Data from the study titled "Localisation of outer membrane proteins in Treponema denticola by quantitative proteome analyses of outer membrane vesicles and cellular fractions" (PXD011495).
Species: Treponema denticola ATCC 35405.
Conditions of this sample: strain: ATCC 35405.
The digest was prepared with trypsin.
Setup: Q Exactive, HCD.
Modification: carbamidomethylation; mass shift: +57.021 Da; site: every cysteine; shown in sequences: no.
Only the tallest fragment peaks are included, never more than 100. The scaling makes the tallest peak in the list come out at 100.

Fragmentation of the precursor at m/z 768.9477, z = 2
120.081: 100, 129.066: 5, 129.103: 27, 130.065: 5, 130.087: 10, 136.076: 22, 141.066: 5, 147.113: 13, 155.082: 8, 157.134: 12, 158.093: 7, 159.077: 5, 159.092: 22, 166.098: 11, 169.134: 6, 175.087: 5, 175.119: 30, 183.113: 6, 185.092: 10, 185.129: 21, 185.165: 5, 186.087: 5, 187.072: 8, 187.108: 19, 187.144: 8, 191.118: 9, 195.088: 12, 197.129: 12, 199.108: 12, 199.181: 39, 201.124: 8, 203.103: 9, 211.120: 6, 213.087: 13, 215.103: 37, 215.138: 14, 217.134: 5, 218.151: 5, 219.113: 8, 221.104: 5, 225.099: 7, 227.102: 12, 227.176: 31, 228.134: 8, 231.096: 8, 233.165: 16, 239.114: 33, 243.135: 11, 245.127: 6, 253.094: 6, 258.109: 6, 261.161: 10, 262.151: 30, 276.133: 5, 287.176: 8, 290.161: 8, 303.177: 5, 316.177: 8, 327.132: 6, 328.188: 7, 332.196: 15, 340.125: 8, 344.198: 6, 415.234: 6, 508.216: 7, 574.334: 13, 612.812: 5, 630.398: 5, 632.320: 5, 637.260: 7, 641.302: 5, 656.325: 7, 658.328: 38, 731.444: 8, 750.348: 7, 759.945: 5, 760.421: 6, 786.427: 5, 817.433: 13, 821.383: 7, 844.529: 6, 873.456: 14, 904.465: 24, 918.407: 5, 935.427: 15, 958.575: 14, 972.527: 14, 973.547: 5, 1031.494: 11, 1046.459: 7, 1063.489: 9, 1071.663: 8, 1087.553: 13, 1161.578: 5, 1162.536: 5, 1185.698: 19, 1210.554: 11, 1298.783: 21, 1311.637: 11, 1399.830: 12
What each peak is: y1 +R = 175.12 | y6 = 630.40 | y7 +T = 731.44 | y8 +L = 844.53 | y9 +N = 958.58 | y10 +L = 1071.66 | y11 +N = 1185.70 | y12 +I = 1298.78 | y13 +T = 1399.83 | b2 +HT = 239.11 | y1-NH3 = 158.09 | b2-H2O = 221.10 | a2 = 211.12 | parent-H2O(2+) = 759.95
Likeliest peptide: HTINLNLTAGTLLR
Confidence: 99%
Next best: nothing close
Calculated monoisotopic mass: 1535.8784 Da | Precursor error: +1.6 ppm | Share of listed intensity explained: 15% | Bond coverage: 9 of 13 | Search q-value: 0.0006 | Protein: Uncharacterized protein (TDE_2734, Q73J42) | Residues: 97-110 | Residues the ladder does not order: A9-L13